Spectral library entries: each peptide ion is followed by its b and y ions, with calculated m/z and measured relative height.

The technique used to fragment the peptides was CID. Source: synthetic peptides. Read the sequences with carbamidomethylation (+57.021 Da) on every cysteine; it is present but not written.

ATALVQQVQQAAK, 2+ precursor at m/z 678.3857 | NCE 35
pico 218.150 intens. 600 y_2
pico 244.129 intens. 300 b_3
pico 289.187 intens. 1300 y_3
pico 357.213 intens. 1700 b_4
pico 417.246 intens. 2800 y_4
pico 450.749 intens. 200 y_8^2+
pico 456.282 intens. 3201 b_5
pico 500.283 intens. 400 y_9^2+
pico 545.304 intens. 4500 y_5
pico 556.825 intens. 900 y_10^2+
pico 584.340 intens. 1600 b_6
pico 592.343 intens. 1600 y_11^2+
pico 642.867 intens. 200 y_12^2+
pico 644.373 intens. 3301 y_6
pico 712.399 intens. 1500 b_7
pico 772.431 intens. 4399 y_7
pico 811.467 intens. 3101 b_8
pico 900.490 intens. 10000 y_8
pico 939.526 intens. 2200 b_9
pico 999.558 intens. 4099 y_9
pico 1067.584 intens. 1700 b_10
pico 1112.642 intens. 500 y_10
pico 1138.621 intens. 1700 b_11
pico 1183.679 intens. 200 y_11
pico 1209.659 intens. 3899 b_12

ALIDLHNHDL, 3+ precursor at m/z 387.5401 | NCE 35
pico 132.102 intens. 200 y_1
pico 185.128 intens. 1200 b_2
pico 374.690 intens. 800 y_6^2+
pico 413.239 intens. 100 b_4
pico 432.204 intens. 500 y_7^2+
pico 488.746 intens. 10000 y_8^2+
pico 515.259 intens. 200 b_9^2+
pico 545.288 intens. 800 y_9^2+

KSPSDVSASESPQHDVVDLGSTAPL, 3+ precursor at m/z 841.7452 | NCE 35
pico 826.382 intens. 100 b_16^2+
pico 875.916 intens. 300 b_17^2+
pico 933.429 intens. 300 b_18^2+
pico 989.971 intens. 700 b_19^2+
pico 1018.482 intens. 200 b_20^2+
pico 1061.998 intens. 100 b_21^2+
pico 1112.522 intens. 500 b_22^2+
pico 1148.040 intens. 10000 b_23^2+

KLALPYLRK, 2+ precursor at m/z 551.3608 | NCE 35
pico 242.186 intens. 500 b_2
pico 313.223 intens. 400 b_3
pico 338.711 intens. 600 y_5^2+
pico 395.253 intens. 500 y_6^2+
pico 416.298 intens. 100 y_3
pico 426.307 intens. 3201 b_4
pico 430.771 intens. 800 y_7^2+
pico 478.308 intens. 800 b_8^2+
pico 487.313 intens. 9502 y_8^2+
pico 523.360 intens. 5098 b_5
pico 579.361 intens. 200 y_4
pico 676.414 intens. 10000 y_5
pico 686.424 intens. 200 b_6
pico 789.498 intens. 1600 y_6
pico 799.508 intens. 100 b_7
pico 860.535 intens. 4199 y_7
pico 955.609 intens. 400 b_8
pico 973.619 intens. 2200 y_8

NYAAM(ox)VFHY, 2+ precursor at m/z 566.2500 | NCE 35
pico 182.081 intens. 309 y_1
pico 278.114 intens. 3711 b_2
pico 319.140 intens. 1340 y_2
pico 349.151 intens. 2886 b_3
pico 420.188 intens. 619 b_4
pico 427.697 intens. 103 y_7^2+
pico 466.208 intens. 1237 y_3
pico 475.713 intens. 1340 b_8^2+
pico 509.229 intens. 1340 y_8^2+
pico 666.292 intens. 619 b_6
pico 712.312 intens. 1753 y_5
pico 783.349 intens. 5054 y_6
pico 813.360 intens. 721 b_7
pico 854.387 intens. 10000 y_7
pico 950.419 intens. 1031 b_8

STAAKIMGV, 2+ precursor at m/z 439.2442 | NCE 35
pico 175.108 intens. 1087 y_2
pico 189.087 intens. 3479 b_2
pico 260.124 intens. 435 b_3
pico 306.148 intens. 870 y_3
pico 331.161 intens. 652 b_4
pico 345.204 intens. 870 y_7^2+
pico 380.705 intens. 435 b_8^2+
pico 395.728 intens. 435 y_8^2+
pico 419.232 intens. 435 y_4
pico 459.256 intens. 217 b_5
pico 547.327 intens. 1305 y_5
pico 572.340 intens. 1087 b_6
pico 618.364 intens. 2610 y_6
pico 689.401 intens. 10000 y_7
pico 703.381 intens. 2610 b_7
pico 760.402 intens. 870 b_8

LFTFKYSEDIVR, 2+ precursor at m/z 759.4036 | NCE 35
pico 261.160 intens. 500 b_2
pico 274.187 intens. 200 y_2
pico 359.690 intens. 400 y_6^2+
pico 362.207 intens. 1100 b_3
pico 387.271 intens. 1899 y_3
pico 502.298 intens. 1400 y_4
pico 505.269 intens. 800 y_8^2+
pico 509.276 intens. 200 b_4
pico 578.803 intens. 800 y_9^2+
pico 622.814 intens. 100 b_10^2+
pico 629.327 intens. 3401 y_10^2+
pico 631.341 intens. 900 y_5
pico 637.371 intens. 500 b_5
pico 702.862 intens. 600 y_11^2+
pico 718.373 intens. 4700 y_6
pico 800.434 intens. 1500 b_6
pico 881.436 intens. 10000 y_7
pico 887.466 intens. 500 b_7
pico 1009.531 intens. 3401 y_8
pico 1016.509 intens. 800 b_8
pico 1131.536 intens. 1500 b_9
pico 1156.600 intens. 1801 y_9
pico 1244.620 intens. 300 b_10
pico 1257.647 intens. 1200 y_10
pico 1343.688 intens. 200 b_11

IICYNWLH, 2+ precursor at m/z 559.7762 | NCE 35
pico 227.175 intens. 2200 b_2
pico 269.161 intens. 500 y_2
pico 387.206 intens. 1899 b_3
pico 446.692 intens. 5098 y_6^2+
pico 455.240 intens. 1300 y_3
pico 503.234 intens. 1400 y_7^2+
pico 550.269 intens. 3301 b_4
pico 569.283 intens. 700 y_4
pico 664.312 intens. 600 b_5
pico 732.346 intens. 2700 y_5
pico 850.392 intens. 200 b_6
pico 892.377 intens. 10000 y_6
pico 963.476 intens. 300 b_7
pico 1005.461 intens. 300 y_7

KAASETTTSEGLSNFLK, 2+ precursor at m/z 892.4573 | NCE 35
pico 260.197 intens. 400 y_2
pico 271.176 intens. 300 b_3
pico 358.208 intens. 500 b_4
pico 407.265 intens. 1300 y_3
pico 439.217 intens. 100 b_9^2+
pico 454.248 intens. 300 y_8^2+
pico 487.251 intens. 2200 b_5
pico 497.764 intens. 100 y_9^2+
pico 521.308 intens. 1500 y_4
pico 532.249 intens. 100 b_11^2+
pico 548.288 intens. 100 y_10^2+
pico 588.299 intens. 1899 b_6
pico 608.340 intens. 5400 y_5
pico 632.307 intens. 600 b_13^2+
pico 649.335 intens. 300 y_12^2+
pico 689.346 intens. 3000 b_7
pico 713.857 intens. 200 y_13^2+
pico 721.424 intens. 1300 y_6
pico 757.373 intens. 300 y_14^2+
pico 762.862 intens. 6201 b_15^2+
pico 778.446 intens. 8501 y_7
pico 790.394 intens. 3201 b_8
pico 792.891 intens. 400 y_15^2+
pico 819.404 intens. 1400 b_16^2+
pico 828.410 intens. 1200 y_16^2+
pico 877.426 intens. 1500 b_9
pico 907.488 intens. 3101 y_8
pico 994.520 intens. 8101 y_9
pico 1006.469 intens. 4800 b_10
pico 1063.490 intens. 1500 b_11
pico 1095.568 intens. 7998 y_10
pico 1176.574 intens. 4900 b_12
pico 1196.616 intens. 8398 y_11
pico 1263.606 intens. 1801 b_13
pico 1297.663 intens. 10000 y_12
pico 1377.649 intens. 1801 b_14
pico 1426.706 intens. 2300 y_13
pico 1513.738 intens. 3501 y_14
pico 1524.718 intens. 2200 b_15
pico 1584.775 intens. 3401 y_15
pico 1637.802 intens. 2800 b_16
pico 1655.812 intens. 3201 y_16

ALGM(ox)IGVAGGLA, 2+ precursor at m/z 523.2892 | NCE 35
pico 203.139 intens. 339 y_2
pico 242.150 intens. 170 b_3
pico 260.160 intens. 339 y_3
pico 317.182 intens. 2204 y_4
pico 388.219 intens. 8816 y_5
pico 389.185 intens. 2713 b_4
pico 487.287 intens. 1357 y_6
pico 502.269 intens. 6780 b_5
pico 544.309 intens. 4069 y_7
pico 657.393 intens. 2883 y_8
pico 658.359 intens. 10000 b_7
pico 729.396 intens. 3729 b_8
pico 786.418 intens. 678 b_9
pico 843.439 intens. 2543 b_10
pico 956.523 intens. 847 b_11

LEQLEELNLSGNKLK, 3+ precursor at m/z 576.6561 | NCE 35
pico 243.134 intens. 900 b_2
pico 371.193 intens. 400 b_3
pico 437.261 intens. 100 y_8^2+
pico 484.277 intens. 200 b_4
pico 493.803 intens. 200 y_9^2+
pico 558.325 intens. 300 y_10^2+
pico 559.356 intens. 200 y_5
pico 613.319 intens. 100 b_5
pico 622.846 intens. 900 y_11^2+
pico 646.388 intens. 200 y_6
pico 679.388 intens. 1300 y_12^2+
pico 734.886 intens. 2300 b_13^2+
pico 743.417 intens. 10000 y_13^2+
pico 807.938 intens. 900 y_14^2+